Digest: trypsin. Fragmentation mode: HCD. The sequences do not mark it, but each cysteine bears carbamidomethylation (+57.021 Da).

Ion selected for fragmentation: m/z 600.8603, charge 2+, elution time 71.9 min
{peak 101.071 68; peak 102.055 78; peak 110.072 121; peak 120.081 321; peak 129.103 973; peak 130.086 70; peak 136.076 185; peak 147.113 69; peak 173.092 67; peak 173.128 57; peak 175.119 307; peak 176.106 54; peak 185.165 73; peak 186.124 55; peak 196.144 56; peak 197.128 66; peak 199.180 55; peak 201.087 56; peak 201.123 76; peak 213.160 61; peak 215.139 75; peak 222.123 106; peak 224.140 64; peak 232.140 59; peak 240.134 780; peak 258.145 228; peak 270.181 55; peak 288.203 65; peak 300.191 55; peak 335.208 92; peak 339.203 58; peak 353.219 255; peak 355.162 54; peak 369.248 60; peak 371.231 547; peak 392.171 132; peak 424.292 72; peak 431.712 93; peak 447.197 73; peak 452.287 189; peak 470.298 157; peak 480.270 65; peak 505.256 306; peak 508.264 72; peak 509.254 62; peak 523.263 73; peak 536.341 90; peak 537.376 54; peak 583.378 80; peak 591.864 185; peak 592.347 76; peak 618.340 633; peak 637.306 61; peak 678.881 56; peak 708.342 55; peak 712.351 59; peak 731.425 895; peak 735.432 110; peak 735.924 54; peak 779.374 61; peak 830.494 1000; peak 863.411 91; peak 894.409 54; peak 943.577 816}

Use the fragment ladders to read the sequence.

Precursor m/z 600.8603, charge 2+, neutral mass 1199.706 Da.

We read the y series from the C-terminus, starting from water plus a proton (19.018):
y1 175.119: +156.101 = R
y2 232.140: +57.021 = G
y3 392.171: +160.031 = C(+57.02)
y4 505.256: +113.085 = L/I
y5 618.340: +113.084 = L/I
y6 731.425: +113.085 = L/I
y7 830.494: +99.069 = V
y8 943.577: +113.083 = L/I
Spacing between the final y ion and MH+: 257.14 = maybe A + W, or E + K, or R + T; order not shown

b ladder as read from the N-terminus, with a proton (1.007) as the base:
b2 258.145: +257.138 = maybe E + K, or R + T; order not shown
b3 371.231: +113.086 = L/I
b4 470.298: +99.067 = V
b5 583.378: +113.080 = L/I

Together the steps give <257.138>LVLLLCGR, with each open stretch written as its mass. Each L may be isoleucine.

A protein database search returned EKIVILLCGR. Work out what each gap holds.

- EK: calculated 257.138, observed 257.138
Its calculated mass is 1199.706 Da, and the precursor gives 1199.706.

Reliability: 99%
Fragment matches: 175.119: y1, 232.140: y2, 392.171: y3, 505.256: y4, 618.340: y5, 731.425: y6, 830.494: y7, 943.577: y8, 536.341: y9++, 258.145: b2, 371.231: b3, 470.298: b4, 583.378: b5, 240.134: b2-H2O, 353.219: b3-H2O, 452.287: b4-H2O, 102.055: a1, 592.347: prec-NH3++, 185.165: internal IV-CO, 213.160: internal IV